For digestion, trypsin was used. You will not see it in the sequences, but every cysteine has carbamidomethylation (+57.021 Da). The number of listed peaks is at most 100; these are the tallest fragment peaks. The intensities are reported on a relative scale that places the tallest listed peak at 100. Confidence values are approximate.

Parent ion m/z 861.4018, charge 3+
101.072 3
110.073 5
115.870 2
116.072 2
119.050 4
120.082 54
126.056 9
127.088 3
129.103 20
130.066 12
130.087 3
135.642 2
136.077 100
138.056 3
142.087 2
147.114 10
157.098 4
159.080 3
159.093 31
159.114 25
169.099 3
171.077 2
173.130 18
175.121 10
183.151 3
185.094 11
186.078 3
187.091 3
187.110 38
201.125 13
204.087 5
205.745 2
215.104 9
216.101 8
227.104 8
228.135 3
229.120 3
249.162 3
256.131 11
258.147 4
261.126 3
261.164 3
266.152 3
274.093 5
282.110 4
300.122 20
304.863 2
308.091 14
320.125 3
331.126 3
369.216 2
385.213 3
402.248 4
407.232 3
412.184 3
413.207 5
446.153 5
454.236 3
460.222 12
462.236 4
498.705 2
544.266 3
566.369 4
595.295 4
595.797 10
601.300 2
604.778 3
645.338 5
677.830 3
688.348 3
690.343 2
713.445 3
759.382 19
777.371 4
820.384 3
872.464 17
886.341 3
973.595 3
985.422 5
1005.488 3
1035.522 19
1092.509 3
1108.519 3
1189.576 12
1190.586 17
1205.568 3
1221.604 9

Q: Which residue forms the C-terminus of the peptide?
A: Arginine [R].

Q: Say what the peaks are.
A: {"y1+ +R": 175.121, "y3+ +QV": 402.248, "y4++ +E": 266.152, "y5+ +N": 645.338, "y6+ +N": 759.382, "y7+ +I": 872.464, "y8+ +Y": 1035.522, "y9+ +W": 1221.604, "b2+ +DV": 215.104, "b8+": 886.341, "b9+ +V": 985.422, "b4-H2O+": 412.184, "a2+": 187.110, "internal EV-CO": 201.125, "internal SQ": 216.101, "internal PE": 227.104, "internal VQ": 228.135, "internal EV": 229.120, "internal SQD": 331.126, "internal SQDD": 446.153, "internal PEVQ": 454.236, "internal PEVQF": 601.300, "Q immonium": 101.072, "F immonium": 120.082, "Y immonium": 136.077, "W immonium": 159.093}

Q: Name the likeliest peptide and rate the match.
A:
- DVSQDDPEVQFTWYINNEQVR (0.99)

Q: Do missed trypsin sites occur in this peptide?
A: No, none.

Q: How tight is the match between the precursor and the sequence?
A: The deviation from the calculated m/z of 861.3980 is +4.4 ppm.